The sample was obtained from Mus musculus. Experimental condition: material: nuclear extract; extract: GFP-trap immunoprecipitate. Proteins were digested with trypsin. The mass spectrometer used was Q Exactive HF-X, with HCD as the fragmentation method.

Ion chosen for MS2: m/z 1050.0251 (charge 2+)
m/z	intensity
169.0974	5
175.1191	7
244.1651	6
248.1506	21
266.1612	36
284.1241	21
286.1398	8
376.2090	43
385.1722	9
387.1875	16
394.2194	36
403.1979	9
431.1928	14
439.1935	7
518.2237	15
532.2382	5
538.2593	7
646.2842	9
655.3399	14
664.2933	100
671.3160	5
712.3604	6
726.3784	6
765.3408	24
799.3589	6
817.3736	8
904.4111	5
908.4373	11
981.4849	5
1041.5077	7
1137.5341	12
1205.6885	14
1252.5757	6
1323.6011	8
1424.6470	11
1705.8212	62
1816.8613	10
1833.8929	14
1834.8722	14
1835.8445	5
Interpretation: HKQPALTADFVNYYFER (high)
Modifications: none; Formula: C98H139N25O27; Theoretical neutral mass: 2098.0272 Da; Backbone bonds with an ion: 7 of 16; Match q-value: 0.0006; From protein: PHD finger protein 14 (Phf14, Q9D4H9); Location: 603-619
Peak labels: 169.0974 [int. PA], 175.1191 [y1], 248.1506 [b2-H2O], 266.1612 [b2], 376.2090 [b3-H2O], 394.2194 [b3], 908.4373 [y15-H2O(2+)], 981.4849 [y16(2+)], 1041.5077 [precursor-NH3(2+)], 1137.5341 [y8], 1323.6011 [y10], 1424.6470 [y11], 1705.8212 [y14], 1816.8613 [y15-NH3], 1833.8929 [y15]